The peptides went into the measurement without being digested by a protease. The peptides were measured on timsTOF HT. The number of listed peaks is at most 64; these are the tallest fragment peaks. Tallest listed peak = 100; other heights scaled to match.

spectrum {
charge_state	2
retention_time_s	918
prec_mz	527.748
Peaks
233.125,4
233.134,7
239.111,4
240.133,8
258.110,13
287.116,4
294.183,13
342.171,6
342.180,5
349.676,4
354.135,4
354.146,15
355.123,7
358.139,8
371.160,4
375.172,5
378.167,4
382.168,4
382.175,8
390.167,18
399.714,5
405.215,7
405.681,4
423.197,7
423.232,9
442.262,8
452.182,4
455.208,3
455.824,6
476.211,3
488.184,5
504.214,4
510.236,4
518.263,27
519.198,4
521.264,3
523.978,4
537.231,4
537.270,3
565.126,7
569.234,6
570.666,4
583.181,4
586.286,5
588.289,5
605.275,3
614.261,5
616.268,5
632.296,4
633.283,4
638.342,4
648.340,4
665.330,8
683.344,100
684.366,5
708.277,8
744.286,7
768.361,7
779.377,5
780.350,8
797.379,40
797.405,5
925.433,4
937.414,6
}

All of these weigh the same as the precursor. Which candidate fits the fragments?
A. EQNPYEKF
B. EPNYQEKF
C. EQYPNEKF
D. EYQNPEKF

Answer: A

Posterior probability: 99%
Assignments:
mz,ion
258.110,b2+
294.183,y2+
342.171,y5++
354.146,b3-H2O+
355.123,b3-NH3+
390.167,int PYE
405.215,y3-H2O+
423.232,y3+
452.182,b4-NH3+
518.263,int PYEK
586.286,y4+
614.261,b5-H2O+
665.330,y5-H2O+
683.344,y5+
744.286,b6-NH3+
779.377,y6-H2O+
780.350,y6-NH3+
797.379,y6+
925.433,y7+